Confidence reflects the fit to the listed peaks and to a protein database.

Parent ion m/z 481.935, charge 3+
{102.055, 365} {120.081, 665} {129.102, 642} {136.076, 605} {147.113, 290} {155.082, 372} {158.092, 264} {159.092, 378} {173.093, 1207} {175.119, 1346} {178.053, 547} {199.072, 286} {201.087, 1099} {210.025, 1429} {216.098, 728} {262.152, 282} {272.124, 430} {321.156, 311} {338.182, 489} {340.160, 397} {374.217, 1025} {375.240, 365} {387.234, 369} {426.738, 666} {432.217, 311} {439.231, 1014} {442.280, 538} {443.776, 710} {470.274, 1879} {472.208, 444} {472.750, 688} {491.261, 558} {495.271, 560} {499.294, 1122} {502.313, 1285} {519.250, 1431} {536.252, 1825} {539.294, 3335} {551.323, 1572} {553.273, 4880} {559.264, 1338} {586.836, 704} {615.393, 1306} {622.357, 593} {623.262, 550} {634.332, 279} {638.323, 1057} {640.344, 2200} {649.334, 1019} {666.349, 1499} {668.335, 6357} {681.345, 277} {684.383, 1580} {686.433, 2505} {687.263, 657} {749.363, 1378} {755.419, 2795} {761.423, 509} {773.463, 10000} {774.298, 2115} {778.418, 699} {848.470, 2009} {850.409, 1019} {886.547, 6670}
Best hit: AEAASQLSALKAQR
Reliability: 99%
Not ruled out: nothing close
Mods: none; Chemical formula: C60H106N20O21; Calculated monoisotopic mass: 1442.7841 Da; Intensity explained: 38%; Backbone bonds with an ion: 10 of 13; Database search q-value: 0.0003; Protein: Uncharacterized protein (CHLRE_10g444800v5, A8IHW6); Position in protein: 231-244; Order not fixed by the main ion series: A1-E2, S5-Q6, A12-Q13
Interpreted peaks:
* 102.06 = immonium E
* 158.09 = y1-17
* 173.09 = a2
* 175.12 = y1
* 201.09 = b2
* 272.12 = b3
* 374.22 = y3
* 387.23 = y7^2
* 443.78 = y8^2
* 499.29 = y9-17^2
* 502.31 = y4
* 551.32 = y10^2
* 586.84 = y11^2
* 615.39 = y5
* 622.36 = y12^2
* 686.43 = y6
* 773.46 = y7
* 886.55 = y8

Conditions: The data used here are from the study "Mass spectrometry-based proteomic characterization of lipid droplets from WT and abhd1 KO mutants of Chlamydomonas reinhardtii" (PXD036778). Sample species: Chlamydomonas reinhardtii. Digestion was done with trypsin. MS instrument: Q Exactive HF.